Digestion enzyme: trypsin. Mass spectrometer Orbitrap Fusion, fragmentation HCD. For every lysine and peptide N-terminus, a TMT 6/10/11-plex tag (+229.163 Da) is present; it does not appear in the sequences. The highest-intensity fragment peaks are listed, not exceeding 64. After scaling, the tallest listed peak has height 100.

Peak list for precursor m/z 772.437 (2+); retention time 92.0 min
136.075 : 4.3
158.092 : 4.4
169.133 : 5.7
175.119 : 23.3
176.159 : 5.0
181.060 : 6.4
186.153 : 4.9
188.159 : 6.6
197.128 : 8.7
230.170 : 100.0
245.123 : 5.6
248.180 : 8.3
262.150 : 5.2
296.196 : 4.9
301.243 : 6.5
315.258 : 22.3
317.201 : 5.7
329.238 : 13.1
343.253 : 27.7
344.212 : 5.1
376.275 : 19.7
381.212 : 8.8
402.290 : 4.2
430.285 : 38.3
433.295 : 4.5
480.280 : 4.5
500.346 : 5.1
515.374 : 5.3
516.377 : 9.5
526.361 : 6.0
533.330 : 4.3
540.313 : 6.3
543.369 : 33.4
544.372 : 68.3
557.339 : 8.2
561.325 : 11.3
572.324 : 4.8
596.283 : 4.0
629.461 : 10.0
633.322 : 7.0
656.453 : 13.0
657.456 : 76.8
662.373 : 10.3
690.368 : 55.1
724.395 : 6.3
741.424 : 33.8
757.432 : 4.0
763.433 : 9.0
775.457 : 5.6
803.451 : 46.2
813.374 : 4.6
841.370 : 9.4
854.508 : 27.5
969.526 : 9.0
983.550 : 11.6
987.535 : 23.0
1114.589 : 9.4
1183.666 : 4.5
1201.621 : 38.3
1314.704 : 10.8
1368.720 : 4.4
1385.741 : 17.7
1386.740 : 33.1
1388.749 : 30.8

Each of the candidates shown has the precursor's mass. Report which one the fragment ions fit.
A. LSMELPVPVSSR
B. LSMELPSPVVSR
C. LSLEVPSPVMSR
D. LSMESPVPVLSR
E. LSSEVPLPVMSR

Answer: B (LSMELPSPVVSR). Matches (b and y ions) = 12 for A, 15 for B, 7 for C, 10 for D and 6 for E.

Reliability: firm
What each peak is: 158.092 (y1-NH3+), 169.133 (int PV-CO), 175.119 (y1+), 197.128 (int PV), 230.170 (whole tag), 245.123 (y2-NH3+), 262.150 (y2+), 296.196 (int PVV), 315.258 (a1+), 343.253 (b1+), 381.212 (int PSPV), 402.290 (a2+), 430.285 (b2+), 480.280 (int PSPVV), 533.330 (a3+), 540.313 (y5-NH3+), 557.339 (y5+), 561.325 (b3+), 662.373 (a4+), 690.368 (b4+), 724.395 (y7-NH3+), 741.424 (y7+), 763.433 (precursor-H2O++), 775.457 (a5+), 803.451 (b5+), 854.508 (y8+), 969.526 (b7-H2O+), 983.550 (y9+), 987.535 (b7+), 1114.589 (y10+), 1183.666 (b9+), 1201.621 (y11+)